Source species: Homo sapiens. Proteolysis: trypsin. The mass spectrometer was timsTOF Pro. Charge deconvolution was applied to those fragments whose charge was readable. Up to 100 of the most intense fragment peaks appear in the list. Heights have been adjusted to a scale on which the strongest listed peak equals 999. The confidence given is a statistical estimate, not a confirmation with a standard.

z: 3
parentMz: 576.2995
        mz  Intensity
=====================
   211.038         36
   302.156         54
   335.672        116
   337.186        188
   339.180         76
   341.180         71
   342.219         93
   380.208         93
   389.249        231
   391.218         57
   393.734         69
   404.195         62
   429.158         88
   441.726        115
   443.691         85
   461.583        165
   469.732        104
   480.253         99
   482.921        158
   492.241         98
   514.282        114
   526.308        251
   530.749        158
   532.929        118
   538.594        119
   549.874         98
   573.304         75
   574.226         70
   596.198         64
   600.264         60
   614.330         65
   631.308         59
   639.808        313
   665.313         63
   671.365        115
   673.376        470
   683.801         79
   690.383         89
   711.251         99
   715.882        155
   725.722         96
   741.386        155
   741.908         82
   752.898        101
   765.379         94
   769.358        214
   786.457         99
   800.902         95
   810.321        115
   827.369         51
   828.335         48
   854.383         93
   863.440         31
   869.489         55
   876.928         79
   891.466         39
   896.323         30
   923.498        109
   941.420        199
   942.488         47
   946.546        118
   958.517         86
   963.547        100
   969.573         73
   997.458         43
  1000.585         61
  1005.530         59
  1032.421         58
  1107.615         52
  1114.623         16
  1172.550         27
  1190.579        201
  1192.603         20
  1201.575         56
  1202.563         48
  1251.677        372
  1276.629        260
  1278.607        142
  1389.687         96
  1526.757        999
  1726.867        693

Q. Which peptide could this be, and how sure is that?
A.
1. LSHISAC[+57.0215]DGIFHLTR (prob. 0.90)

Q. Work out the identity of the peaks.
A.
y(3) 389.249
y(6) 2+ 393.734
y(4) 526.308
y(14) 3+ 538.594
y(5) 673.376
b(7) 769.358
y(6) 786.457
b(9) 941.420
y(8) 958.517
y(10)-NH3 1172.550
b(11) 1201.575
y(11) 1276.629
y(12) 1389.687
y(13) 1526.757
precursor 1726.867